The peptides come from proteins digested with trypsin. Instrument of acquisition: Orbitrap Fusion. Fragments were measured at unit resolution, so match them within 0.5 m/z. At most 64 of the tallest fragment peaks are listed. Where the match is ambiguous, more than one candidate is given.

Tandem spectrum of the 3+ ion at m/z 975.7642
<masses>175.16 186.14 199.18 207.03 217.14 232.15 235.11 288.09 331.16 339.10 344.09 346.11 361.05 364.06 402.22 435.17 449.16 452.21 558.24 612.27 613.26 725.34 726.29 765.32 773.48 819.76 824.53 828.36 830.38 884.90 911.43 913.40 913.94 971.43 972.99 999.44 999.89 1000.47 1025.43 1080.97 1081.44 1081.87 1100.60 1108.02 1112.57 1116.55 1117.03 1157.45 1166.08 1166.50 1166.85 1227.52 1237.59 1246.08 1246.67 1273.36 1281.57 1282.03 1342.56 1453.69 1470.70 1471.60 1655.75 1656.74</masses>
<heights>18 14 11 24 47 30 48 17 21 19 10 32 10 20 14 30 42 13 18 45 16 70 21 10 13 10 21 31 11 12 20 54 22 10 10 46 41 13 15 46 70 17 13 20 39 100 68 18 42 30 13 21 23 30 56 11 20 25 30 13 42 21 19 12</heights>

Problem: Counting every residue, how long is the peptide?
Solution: Number of residues: 25.

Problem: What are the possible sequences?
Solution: FSEAC(+57.02)VAYGDGLK(+57.02)QDDSNSVLYC(+57.02)NR
Match confidence: 90%
Alternatives: none in contention

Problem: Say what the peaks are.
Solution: 175.16: y1 | 449.16: y3 | 612.27: y4 | 725.34: y5 | 824.53: y6 | 911.43: y7 | 1025.43: y8 | 1112.57: y9 | 1227.52: y10 | 1342.56: y11 | 1470.70: y12 | 1655.75: y13 | 828.36: y13++ | 884.90: y14++ | 913.40: y15++ | 971.43: y16++ | 999.44: y17++ | 1081.44: y18++ | 1116.55: y19++ | 1166.08: y20++ | 1246.08: y21++ | 1282.03: y22++ | 235.11: b2 | 364.06: b3 | 435.17: b4 | 765.32: b7 | 1157.45: b11 | 217.14: b2-H2O | 346.11: b3-H2O | 207.03: a2 | 613.26: y4 M+1 | 726.29: y5 M+1 | 1471.60: y12 M+1 | 1656.74: y13 M+1

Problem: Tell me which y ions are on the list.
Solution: y1, y3, y4, y5, y6, y7, y8, y9, y10, y11, y12, y13, y14, y15, y16, y17, y18, y19, y20, y21 and y22.